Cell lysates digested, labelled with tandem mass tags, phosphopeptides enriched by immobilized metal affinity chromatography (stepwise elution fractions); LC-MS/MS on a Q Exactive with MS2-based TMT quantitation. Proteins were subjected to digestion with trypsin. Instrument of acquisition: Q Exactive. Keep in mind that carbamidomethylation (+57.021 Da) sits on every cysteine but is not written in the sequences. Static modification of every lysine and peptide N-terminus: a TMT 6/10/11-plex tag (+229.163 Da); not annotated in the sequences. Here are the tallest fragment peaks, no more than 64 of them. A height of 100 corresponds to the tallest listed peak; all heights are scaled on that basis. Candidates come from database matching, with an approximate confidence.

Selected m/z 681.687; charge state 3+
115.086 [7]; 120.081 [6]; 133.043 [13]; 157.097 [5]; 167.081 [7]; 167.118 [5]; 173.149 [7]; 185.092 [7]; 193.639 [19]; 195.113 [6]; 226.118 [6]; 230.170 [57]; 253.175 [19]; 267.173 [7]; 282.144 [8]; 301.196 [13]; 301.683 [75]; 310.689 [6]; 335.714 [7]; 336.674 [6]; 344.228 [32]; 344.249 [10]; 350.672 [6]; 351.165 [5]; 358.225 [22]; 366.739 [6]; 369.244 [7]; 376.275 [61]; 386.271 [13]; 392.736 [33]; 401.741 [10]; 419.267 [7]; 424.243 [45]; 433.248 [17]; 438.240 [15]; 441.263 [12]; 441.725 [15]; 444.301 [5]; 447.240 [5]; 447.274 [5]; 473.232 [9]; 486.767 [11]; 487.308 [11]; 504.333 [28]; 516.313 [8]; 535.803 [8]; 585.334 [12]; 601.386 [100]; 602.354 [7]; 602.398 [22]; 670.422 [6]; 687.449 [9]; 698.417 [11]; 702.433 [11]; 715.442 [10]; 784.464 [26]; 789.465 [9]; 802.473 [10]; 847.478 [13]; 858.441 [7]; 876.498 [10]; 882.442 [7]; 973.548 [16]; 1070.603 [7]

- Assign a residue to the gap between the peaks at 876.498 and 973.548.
  The gap equals 97.050 and corresponds to proline (P), which has a residue mass of 97.053.

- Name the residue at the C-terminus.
  It is lysine (K).

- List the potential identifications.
  RFS(ph)LCPPSSTPQK 99%

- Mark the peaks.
  y3+ (601.386), b3-H3PO4++ (301.683), y1+ (376.275), intact tag (230.170), y2+ (504.333), b4-H3PO4++ (358.225), b1++ (193.639), y7+ (973.548), b5-H3PO4++ (438.240), b1+ (386.271), y3++ (301.196), imm. C(cam) (133.043), b6-H3PO4++ (486.767), y2-NH3+ (487.308), y4+ (702.433), b4-H3PO4+ (715.442), y6+ (876.498), y5+ (789.465), b2-NH3+ (516.313), int(PPS) (282.144), y8++ (535.803), b2++ (267.173), b3-H3PO4+ (602.354), y8+ (1070.603), int(PS) (185.092), int(PS-H2O) (167.081), int(PQ) (226.118), int(PP) (195.113), b3++ (350.672), imm. F (120.081), int(PS-CO) (157.097), int(PP-CO) (167.118)

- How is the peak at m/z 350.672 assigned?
  The ion b3++ accounts for m/z 350.672: the first 3 residues (RFS), charge 2+.

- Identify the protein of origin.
  Oxysterol-binding protein-related protein 5 (OSBPL5, Q9H0X9), residues 10 to 22.

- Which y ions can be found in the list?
  y1, y2, y3, y4, y5, y6, y7 and y8.

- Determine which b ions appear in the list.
  b1, b2 and b3.